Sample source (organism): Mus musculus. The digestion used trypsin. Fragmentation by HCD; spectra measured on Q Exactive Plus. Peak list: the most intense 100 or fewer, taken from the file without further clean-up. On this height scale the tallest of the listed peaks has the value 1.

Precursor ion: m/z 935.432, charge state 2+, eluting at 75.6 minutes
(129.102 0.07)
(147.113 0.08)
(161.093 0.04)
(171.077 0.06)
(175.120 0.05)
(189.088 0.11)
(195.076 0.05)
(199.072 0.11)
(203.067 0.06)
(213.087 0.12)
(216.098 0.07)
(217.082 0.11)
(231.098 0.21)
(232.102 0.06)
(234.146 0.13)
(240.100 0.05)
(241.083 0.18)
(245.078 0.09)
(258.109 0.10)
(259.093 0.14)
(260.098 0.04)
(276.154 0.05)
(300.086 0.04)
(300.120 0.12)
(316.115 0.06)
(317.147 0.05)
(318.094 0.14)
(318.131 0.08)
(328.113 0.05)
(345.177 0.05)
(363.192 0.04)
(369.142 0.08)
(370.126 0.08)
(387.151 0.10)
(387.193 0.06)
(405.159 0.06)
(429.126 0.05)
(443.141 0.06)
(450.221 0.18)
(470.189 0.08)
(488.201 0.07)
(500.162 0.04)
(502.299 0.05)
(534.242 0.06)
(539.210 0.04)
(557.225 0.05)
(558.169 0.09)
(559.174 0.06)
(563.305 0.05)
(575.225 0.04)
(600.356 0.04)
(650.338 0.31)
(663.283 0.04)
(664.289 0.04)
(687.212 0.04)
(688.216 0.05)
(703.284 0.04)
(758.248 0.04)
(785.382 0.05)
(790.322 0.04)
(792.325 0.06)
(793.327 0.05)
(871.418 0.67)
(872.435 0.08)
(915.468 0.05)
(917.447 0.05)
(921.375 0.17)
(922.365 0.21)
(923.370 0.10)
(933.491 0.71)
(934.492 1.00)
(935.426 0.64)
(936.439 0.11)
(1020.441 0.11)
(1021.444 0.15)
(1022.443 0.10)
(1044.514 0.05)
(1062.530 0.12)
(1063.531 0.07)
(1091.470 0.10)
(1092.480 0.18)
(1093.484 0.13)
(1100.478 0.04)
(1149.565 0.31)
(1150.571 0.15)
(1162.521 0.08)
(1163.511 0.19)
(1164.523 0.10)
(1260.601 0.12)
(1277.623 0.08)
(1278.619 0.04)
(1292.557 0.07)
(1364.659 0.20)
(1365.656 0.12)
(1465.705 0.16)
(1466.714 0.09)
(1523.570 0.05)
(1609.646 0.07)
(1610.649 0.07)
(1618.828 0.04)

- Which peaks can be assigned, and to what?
  y1 +K = 147.113; y2 +S = 234.146; y3 +E = 363.192; y4 +S = 450.221; y5 +L = 563.305; y6 +S = 650.338; y9 +PSV = 933.491; y10 +E = 1062.530; y11 +S = 1149.565; y12 +Q = 1277.623; y13 +S = 1364.659; y14 +T = 1465.705; b2 +TS = 189.088; b4 +SE = 405.159; y1-H2O = 129.102; y3-H2O = 345.177; y12-NH3 = 1260.601; b2-H2O = 171.077; b3-H2O = 258.109; b4-H2O = 387.151; b5-H2O = 488.201; b8-H2O = 790.322; a2 = 161.093; int. SET-H2O = 300.120; int. TSQ = 317.147; int. SET = 318.131; y10 M+1 = 1063.531; y11 M+1 = 1150.571; y12 M+1 = 1278.619; y13 M+1 = 1365.656; y14 M+1 = 1466.714

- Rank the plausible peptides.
    TSSETSQSEPSVSLSESK (prob. 99%)

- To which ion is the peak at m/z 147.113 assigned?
  Peak m/z 147.113 -> y1: the last residue (K), charge 1+.

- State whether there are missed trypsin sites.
  No, none.

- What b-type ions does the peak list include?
  b2 and b4.